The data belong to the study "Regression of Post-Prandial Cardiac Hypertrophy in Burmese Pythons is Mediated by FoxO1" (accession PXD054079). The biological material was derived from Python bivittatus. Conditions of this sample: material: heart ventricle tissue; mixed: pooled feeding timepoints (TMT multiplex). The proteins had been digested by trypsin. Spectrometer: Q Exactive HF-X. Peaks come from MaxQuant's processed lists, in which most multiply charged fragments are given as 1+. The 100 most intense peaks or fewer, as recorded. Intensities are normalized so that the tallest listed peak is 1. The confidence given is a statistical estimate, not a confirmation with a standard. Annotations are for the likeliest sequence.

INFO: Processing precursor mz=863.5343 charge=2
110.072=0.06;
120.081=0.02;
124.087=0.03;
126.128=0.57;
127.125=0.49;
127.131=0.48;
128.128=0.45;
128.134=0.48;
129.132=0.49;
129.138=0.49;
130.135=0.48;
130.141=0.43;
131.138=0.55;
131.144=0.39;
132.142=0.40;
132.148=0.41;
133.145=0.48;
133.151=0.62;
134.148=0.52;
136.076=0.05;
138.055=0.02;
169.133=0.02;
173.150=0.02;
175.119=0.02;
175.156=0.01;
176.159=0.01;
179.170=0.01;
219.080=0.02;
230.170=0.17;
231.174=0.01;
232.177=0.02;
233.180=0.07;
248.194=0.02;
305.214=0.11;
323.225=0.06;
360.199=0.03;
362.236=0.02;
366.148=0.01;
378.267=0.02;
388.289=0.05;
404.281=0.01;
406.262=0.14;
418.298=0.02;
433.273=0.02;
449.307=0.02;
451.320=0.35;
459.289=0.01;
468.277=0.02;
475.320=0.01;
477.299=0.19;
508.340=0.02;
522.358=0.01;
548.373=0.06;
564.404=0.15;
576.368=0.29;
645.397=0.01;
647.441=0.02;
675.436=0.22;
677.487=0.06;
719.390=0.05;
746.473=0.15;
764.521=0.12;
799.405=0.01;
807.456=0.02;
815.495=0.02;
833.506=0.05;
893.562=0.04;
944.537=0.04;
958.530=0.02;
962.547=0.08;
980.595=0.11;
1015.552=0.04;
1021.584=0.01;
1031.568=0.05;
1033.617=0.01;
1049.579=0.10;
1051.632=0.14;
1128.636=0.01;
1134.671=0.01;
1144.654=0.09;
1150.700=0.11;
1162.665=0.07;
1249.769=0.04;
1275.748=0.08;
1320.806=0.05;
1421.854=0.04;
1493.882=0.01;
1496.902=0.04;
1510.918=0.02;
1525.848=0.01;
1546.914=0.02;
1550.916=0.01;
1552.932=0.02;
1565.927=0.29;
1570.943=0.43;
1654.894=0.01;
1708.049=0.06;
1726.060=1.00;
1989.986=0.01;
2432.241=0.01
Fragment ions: y1+ +K[TMTpro] at 451.320, y2+ +L at 564.404, y3+ +L at 677.487, y4+ +S at 764.521, y5+ +E at 893.562, y6+ +S at 980.595, y7+ +A at 1051.632, y8+ +V at 1150.700, y9+ +V at 1249.769, y10+ +A at 1320.806, b1+ +[TMTpro]-T at 406.262, b2+ +A at 477.299, b3+ +V at 576.368, b4+ +V at 675.436, b5+ +A at 746.473, b6+ +S at 833.506, b7+ +E at 962.547, b8+ +S at 1049.579, b9+ +L at 1162.665, b10+ +L at 1275.748, y7-H2O+ at 1033.617, b2-H2O+ at 459.289, b6-H2O+ at 815.495, b7-H2O+ at 944.537, b8-H2O+ at 1031.568, b9-H2O+ at 1144.654, a1+ at 378.267, a2+ at 449.307, a3+ at 548.373, a4+ at 647.441, a8+ at 1021.584, a9+ at 1134.671, prec+ at 1726.060, intact tag at 305.214, tag reporter at 126.128, tag reporter at 127.125, tag reporter at 127.131, tag reporter at 128.128, tag reporter at 128.134, tag reporter at 129.132, tag reporter at 129.138, tag reporter at 130.135, tag reporter at 130.141, tag reporter at 131.138, tag reporter at 131.144, tag reporter at 132.142, tag reporter at 132.148, tag reporter at 133.145, tag reporter at 133.151, tag reporter at 134.148
Interpretation: [TMTpro]-TAVVASESLLK[TMTpro] (prob. 99%)
PTMs: a TMTpro tag on the N-terminus and a TMTpro tag on K11; Elemental formula: C65[13C]14H138N14[15N]4O23; Precursor mass error: +0.4 ppm; Matched intensity: 85%; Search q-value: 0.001; Source protein: Myosin-binding protein C, cardiac-type-like (LOC103067958, A0A9F2R9T7); Taxon: Python bivittatus; Observed mass: 1725.054 Da; Cleavage: one end was not made by the enzyme; Residues whose order the peaks leave open: none